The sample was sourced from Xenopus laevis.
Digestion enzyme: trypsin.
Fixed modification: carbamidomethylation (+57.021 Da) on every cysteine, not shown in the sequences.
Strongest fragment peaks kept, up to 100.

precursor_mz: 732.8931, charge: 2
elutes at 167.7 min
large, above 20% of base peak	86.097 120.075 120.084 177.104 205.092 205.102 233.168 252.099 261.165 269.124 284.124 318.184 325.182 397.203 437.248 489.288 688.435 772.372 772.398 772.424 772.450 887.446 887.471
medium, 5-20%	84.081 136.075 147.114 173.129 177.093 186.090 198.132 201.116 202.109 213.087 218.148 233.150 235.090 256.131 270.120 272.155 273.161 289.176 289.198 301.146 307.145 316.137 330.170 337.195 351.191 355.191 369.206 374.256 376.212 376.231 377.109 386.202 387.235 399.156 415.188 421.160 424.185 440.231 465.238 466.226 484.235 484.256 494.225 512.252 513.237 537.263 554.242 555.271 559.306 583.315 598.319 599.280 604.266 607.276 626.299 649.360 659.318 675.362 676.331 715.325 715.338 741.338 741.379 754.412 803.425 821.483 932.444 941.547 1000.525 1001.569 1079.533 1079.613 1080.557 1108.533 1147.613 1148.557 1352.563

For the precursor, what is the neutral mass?
1463.772 Da [(m/z − 1.00728) × 2].

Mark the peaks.
147.114 y1 +K; 218.148 y2 +A; 289.198 y3 +A; 376.212 y4 +S; 489.288 y5 +L; 675.362 y7 +GE; 772.424 y8 +P; 887.446 y9 +D; 1000.525 y10 +I; 1147.613 y11 +F; 205.102 b2 +GF; 318.184 b3 +I; 465.238 b4 +F; 201.116 y2-NH3; 272.155 y3-NH3; 754.412 y8-H2O; 772.398 b7-H2O; 177.104 a2; 437.248 a4; 284.124 internal PGE; 330.170 internal ELS; 397.203 internal PGEL; 399.156 internal DPGE; 484.235 internal PGELS; 555.271 internal PGELSA; 84.081 imm(K-NH3); 86.097 imm(L/I)

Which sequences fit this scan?
GFIFIDPGELSAAK - almost certain

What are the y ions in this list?
y1, y2, y3, y4, y5, y7, y8, y9, y10 and y11.

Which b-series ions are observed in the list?
b2, b3 and b4.

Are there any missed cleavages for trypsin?
Missed sites: 0.

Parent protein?
C3 and PZP-like alpha-2-macroglobulin domain-containing protein 8 (LOC108713409, A0A8J0UYB3), residues 1215 to 1228 (other genes whose proteins hold it: 1).